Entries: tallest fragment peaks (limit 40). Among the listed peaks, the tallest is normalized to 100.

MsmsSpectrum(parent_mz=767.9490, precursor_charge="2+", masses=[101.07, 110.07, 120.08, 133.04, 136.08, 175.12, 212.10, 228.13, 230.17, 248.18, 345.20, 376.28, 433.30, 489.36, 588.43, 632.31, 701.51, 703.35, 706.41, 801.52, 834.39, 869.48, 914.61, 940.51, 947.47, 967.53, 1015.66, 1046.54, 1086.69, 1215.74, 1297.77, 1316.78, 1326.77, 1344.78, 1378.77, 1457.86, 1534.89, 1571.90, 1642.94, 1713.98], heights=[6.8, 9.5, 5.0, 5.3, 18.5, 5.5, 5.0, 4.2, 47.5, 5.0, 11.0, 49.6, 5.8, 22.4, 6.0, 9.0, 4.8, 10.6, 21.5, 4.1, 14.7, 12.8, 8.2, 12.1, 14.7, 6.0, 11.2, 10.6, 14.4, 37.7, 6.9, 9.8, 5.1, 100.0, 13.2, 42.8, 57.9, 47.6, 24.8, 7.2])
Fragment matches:
y1 +K(+229.16) 376.28
y2 +L 489.36
y3 +V 588.43
y4 +L 701.51
b1 +(+229.16)-D 345.20
b4 +GTE 632.31
b5 +A 703.35
b6 +M 834.39
b7 +L 947.47
b8 +V 1046.54
precursor 1534.89
intact tag 230.17
ID: (+229.16)-DGTEAMLVLK(+229.16) (very high, 99%)
PTMs: a TMT 6/10/11-plex tag on the N-terminus and a TMT 6/10/11-plex tag on K10; Chemical formula: C62[13C]8H121N13[15N]2O20S; Share of listed intensity explained: 36%; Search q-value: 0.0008; Measured neutral mass: 1533.883 Da; Residues whose order the peaks leave open: G2-E4

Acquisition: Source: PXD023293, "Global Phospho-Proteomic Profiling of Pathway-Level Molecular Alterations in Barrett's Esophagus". The sample material stems from Homo sapiens. Pilot study mapping proteome and phosphoproteome changes in Barrett's esophagus lesions versus paired adjacent normal squamous tissue and biopsies from non-Barrett's patients. Two cohorts of ten biopsies each (discovery, deeply fractionated; validation, shallow) were TMT-multiplexed, with phosphopeptide enrichment. Recorded for this sample: material: esophageal biopsy; multiplexed: Barrett's esophagus, paired adjacent normal and non-Barrett's control biopsies. Digest: trypsin. Acquisition was done on Q Exactive HF-X. The peak lists were processed by MaxQuant, which moves fragments of known charge to their 1+ m/z.